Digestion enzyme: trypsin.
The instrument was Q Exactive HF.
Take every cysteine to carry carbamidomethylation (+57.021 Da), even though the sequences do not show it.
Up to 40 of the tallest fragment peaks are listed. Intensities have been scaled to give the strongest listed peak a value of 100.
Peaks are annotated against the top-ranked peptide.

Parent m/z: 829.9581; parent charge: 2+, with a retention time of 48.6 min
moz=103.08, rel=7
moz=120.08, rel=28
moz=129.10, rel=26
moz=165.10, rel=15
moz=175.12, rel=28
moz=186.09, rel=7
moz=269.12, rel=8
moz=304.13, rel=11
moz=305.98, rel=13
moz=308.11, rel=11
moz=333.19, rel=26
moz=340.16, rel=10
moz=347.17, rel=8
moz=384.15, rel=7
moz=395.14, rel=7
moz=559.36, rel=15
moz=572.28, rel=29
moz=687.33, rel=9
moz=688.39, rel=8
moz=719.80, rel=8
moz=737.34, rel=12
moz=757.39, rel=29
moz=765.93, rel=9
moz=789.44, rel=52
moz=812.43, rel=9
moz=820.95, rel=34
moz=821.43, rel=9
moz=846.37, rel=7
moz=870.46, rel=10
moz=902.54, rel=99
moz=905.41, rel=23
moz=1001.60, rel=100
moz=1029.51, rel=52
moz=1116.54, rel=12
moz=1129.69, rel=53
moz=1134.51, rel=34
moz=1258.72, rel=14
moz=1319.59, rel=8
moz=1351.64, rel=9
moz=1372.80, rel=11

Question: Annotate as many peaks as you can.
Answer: y1 175.12; y3 333.19; y5 559.36; y6 688.39; y7 789.44; y8 902.54; y9 1001.60; y10 1129.69; y11 1258.72; y12 1372.80; y14++ 765.93; b3 186.09; b8 757.39; b9 870.46; b4-H2O 269.12; b5-NH3 384.15; prec-H2O++ 820.95; prec-NH3++ 821.43

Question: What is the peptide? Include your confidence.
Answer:
  GAGTNEKVLTEIIASR, confident, 99%